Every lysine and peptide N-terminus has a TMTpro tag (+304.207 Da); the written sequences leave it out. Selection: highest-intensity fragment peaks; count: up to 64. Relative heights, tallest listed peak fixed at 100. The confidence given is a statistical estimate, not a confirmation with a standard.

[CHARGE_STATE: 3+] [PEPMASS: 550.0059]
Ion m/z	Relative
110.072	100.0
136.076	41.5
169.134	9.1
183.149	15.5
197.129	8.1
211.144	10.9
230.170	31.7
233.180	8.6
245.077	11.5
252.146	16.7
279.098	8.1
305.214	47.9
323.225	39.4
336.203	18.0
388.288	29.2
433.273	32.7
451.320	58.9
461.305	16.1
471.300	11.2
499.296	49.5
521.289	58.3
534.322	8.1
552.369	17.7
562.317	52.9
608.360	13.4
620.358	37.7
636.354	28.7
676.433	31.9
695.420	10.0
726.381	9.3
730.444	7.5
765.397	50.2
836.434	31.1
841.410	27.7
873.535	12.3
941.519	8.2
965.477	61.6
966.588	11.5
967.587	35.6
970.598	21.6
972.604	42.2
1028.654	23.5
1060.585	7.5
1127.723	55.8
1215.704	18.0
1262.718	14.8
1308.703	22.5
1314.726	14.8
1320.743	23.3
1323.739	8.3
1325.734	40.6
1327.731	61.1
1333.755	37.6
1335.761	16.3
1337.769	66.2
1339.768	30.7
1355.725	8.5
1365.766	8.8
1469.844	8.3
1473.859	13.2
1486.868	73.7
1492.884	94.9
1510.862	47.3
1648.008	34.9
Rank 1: TDVPVRPQK (confidence 90%)
Mods: only the fixed ones; Elemental formula: C61[13C]14H128N16[15N]4O20; Precursor mass error: -0.4 ppm; Species: Homo sapiens; Neutral mass: 1646.996 Da; Order not shown by the fragments: T1-D2, P4-R6, P7-Q8
Ions assigned: 305.214 tag ion | 451.320 y1 | 521.289 b2 | 620.358 b3 | 676.433 y3 | 1028.654 y6 | 1127.723 y7 | 1648.008 parent

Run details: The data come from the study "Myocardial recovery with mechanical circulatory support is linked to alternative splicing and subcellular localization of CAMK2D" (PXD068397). Species of origin: Homo sapiens. The proteins had been digested by trypsin. The experiment used Q Exactive HF-X as its mass spectrometer. These are deconvoluted peaks, so an ion of higher charge, the precursor included, can appear at its 1+ m/z.